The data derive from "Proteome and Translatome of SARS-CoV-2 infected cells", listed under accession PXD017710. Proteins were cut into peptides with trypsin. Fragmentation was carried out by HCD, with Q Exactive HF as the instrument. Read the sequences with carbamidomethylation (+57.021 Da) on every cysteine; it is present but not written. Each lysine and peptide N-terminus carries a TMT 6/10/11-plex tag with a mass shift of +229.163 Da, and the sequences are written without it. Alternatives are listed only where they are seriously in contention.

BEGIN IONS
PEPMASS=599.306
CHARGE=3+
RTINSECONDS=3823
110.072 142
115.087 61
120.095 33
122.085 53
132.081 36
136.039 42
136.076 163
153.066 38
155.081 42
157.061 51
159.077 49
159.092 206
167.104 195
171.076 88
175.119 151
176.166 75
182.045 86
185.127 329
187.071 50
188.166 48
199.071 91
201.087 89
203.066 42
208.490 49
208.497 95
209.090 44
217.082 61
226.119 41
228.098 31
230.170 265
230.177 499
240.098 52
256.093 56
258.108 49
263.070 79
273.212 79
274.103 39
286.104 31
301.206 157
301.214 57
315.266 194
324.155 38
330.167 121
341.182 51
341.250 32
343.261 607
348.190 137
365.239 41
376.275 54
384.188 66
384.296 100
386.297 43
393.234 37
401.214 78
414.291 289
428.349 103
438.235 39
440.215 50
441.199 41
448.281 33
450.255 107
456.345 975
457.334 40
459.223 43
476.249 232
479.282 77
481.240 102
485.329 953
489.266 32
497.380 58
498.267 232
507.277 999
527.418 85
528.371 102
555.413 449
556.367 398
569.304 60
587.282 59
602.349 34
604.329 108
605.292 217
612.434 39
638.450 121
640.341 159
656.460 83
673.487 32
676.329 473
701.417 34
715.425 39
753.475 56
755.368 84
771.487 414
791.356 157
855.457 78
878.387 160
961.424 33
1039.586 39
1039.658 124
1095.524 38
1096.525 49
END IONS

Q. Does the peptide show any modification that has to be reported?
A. No modifications to list.

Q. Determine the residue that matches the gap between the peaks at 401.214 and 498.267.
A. The observed gap, 97.053, agrees with the residue mass of proline (P), 97.053.

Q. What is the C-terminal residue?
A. R = arginine.

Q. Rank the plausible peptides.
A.
- YGGPPPGWDAAPPER - 99%

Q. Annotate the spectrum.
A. y1 = 175.12, y3 = 401.21, y4 = 498.27, y5 = 569.30, y6 = 640.34, y7 = 755.37, y10 = 1095.52, b1 = 393.23, b2 = 450.26, b3 = 507.28, b4 = 604.33, b7 = 855.46, y3-NH3 = 384.19, y4-NH3 = 481.24, b3-H2O = 489.27, a1 = 365.24, a3 = 479.28, int. DAA = 258.11, int. PPE = 324.16, imm Y = 136.08, imm W = 159.09, cleaved tag = 230.17, y10 isotope = 1096.53